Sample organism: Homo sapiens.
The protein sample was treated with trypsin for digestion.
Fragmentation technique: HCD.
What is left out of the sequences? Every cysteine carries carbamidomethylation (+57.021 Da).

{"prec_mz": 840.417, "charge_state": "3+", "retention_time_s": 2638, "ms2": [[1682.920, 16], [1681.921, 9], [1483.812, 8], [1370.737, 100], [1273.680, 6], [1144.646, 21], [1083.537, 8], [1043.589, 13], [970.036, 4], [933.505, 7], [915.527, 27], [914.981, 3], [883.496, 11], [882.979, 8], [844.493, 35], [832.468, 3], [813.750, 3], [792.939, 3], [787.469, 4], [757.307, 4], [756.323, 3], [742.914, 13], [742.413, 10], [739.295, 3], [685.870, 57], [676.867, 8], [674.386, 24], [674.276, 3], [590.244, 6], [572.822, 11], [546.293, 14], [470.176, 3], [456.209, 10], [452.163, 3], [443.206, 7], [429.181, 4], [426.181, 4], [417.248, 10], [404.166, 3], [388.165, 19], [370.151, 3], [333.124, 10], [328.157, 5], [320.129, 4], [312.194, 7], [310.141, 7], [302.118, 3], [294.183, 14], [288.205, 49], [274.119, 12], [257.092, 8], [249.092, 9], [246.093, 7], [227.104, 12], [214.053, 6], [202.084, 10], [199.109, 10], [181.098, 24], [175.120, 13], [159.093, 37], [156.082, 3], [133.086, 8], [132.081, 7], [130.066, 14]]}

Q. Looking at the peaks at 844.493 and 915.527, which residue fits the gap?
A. A residue mass of 71.037, that of alanine (A), matches the observed gap of 71.034.

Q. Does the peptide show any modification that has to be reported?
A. Yes. On the peptide: oxidation on M7.

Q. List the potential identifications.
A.
* WSNMATM[+15.9949]PTLPETQAGIKEEIR 99%

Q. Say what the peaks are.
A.
mz,ion
175.120,y1
288.205,y2
417.248,y3
546.293,y4
674.386,y5
787.469,y6
844.493,y7
915.527,y8
1043.589,y9
1144.646,y10
572.822,y10(2+)
1273.680,y11
1370.737,y12
685.870,y12(2+)
1483.812,y13
742.413,y13(2+)
792.939,y14(2+)
1681.921,y15
914.981,y16(2+)
274.119,b2
388.165,b3
590.244,b5
676.867,y12-H2O(2+)
882.979,y16-CH4SO(2+)
370.151,b3-H2O
181.098,int PT-H2O
199.109,int PT
202.084,int SN
227.104,int PE
246.093,int NM
249.092,int TM[+15.9949]
294.183,int PTL-H2O
302.118,int ATM[+15.9949]-H2O
312.194,int PTL
320.129,int ATM[+15.9949]
333.124,int SNM
456.209,int PETQ
159.093,imm(W)
742.914,y13(2+) iso1
1682.920,y15 iso1

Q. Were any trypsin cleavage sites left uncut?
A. The number of missed sites is 1: after K18.